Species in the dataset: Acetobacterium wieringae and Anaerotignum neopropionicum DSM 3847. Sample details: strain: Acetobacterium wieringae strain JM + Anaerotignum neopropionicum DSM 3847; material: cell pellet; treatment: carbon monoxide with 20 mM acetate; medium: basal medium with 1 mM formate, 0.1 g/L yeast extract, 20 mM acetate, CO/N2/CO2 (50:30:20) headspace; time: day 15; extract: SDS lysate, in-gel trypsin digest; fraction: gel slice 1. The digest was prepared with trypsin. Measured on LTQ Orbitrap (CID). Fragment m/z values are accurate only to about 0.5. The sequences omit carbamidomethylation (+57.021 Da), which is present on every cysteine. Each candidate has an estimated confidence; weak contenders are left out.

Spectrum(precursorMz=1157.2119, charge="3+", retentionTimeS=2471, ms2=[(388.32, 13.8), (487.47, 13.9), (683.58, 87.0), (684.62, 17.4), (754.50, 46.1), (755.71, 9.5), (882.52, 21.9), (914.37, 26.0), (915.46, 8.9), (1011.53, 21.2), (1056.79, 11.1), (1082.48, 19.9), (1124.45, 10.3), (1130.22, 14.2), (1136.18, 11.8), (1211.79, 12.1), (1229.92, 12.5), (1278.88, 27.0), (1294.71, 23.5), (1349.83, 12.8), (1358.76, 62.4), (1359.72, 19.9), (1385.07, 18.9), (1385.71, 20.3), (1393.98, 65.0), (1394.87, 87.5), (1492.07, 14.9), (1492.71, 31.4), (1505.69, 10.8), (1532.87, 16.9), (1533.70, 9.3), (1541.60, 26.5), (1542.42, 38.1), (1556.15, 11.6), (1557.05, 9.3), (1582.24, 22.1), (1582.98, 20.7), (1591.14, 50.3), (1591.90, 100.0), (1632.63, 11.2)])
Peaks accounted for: y7 at 683.58 | b25^2+ at 1393.98 | y13 at 1358.76 | b29^2+ at 1591.14 | y8 at 754.50 | y23^2+ at 1278.88 | b28^2+ at 1541.60 | b9 at 914.37 | b23^2+ at 1294.71 | b29-H2O^2+ at 1582.24 | y9 at 882.52 | b10 or y10 at 1011.53 | y11 at 1082.48 | y13 isotope at 1359.72 | b25-H2O^2+ at 1385.07 | y7 isotope at 684.62 | b28-H2O^2+ at 1532.87 | b27^2+ at 1492.07 | b20^2+ at 1130.22 | y5 at 487.47 | y4 at 388.32 | b24-H2O^2+ at 1349.83 | b22^2+ or y22^2+ at 1229.92 | y12 at 1211.79 | y29^2+ at 1556.15 | b15 at 1632.63 | b19^2+ at 1056.79 | y14 or a14 at 1505.69 | b11 at 1124.45 | b9 isotope at 915.46
What it could be:
1. TKEPGSQGEPLYMDVCTAM(ox)FEAEQAPVVVGGR, probability 95%
Precursor mass error: +4.0 ppm
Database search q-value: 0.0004
Protein match: Pyruvate:ferredoxin oxidoreductase (nifJ_3, A0A136WEC6)
Precursor neutral mass: 3468.614 Da